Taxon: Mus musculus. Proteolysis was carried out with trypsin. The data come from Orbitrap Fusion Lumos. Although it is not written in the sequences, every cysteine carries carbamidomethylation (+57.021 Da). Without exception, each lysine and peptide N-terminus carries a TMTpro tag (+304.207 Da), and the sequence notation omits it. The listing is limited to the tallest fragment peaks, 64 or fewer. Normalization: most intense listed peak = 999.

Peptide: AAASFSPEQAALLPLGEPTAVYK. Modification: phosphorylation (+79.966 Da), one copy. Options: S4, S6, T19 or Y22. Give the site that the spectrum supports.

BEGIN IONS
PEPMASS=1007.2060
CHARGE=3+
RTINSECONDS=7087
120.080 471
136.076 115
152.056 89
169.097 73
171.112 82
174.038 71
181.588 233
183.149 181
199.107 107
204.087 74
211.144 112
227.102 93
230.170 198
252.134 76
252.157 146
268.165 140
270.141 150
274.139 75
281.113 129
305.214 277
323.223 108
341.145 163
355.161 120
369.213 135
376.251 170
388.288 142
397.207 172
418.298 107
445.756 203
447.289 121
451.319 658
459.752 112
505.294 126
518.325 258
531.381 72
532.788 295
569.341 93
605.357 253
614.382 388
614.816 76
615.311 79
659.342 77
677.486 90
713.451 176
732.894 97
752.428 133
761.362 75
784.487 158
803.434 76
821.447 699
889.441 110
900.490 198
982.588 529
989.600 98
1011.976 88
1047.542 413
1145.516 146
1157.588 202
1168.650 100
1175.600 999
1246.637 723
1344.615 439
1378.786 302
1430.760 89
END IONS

Checked against b4 at 605.357 and b5 at 752.428: S6 fits, no fit for S4. S6, not T19, is consistent with y6 at 982.588, b10 at 1344.615 and y10 at 1378.786. Judged by y2 at 614.382, y6 at 982.588 and b10 at 1344.615, the fit is to S6 and not to Y22. It is on S6, making the peptide AAASFS[Phospho]PEQAALLPLGEPTAVYK.

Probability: 99%
Annotation: 120.08 -> imm F, 136.08 -> imm Y, 171.11 -> internal LG, 183.15 -> internal LP-CO, 199.11 -> internal PT, 211.14 -> internal LP, 227.10 -> internal PE, 268.17 -> internal PLG, 305.21 -> cleaved tag, 355.16 -> internal PEQ, 369.21 -> internal PTAV, 376.25 -> b1, 397.21 -> internal PLGE, 447.29 -> b2, 451.32 -> y1, 518.33 -> b3, 605.36 -> b4, 614.38 -> y2, 713.45 -> y3, 752.43 -> b5, 784.49 -> y4, 821.45 -> b6-H3PO4, 982.59 -> y6, 1047.54 -> b8-H3PO4, 1145.52 -> b8, 1168.65 -> y8, 1175.60 -> b9-H3PO4, 1246.64 -> b10-H3PO4, 1344.62 -> b10, 1378.79 -> y10, 1430.76 -> b12-H3PO4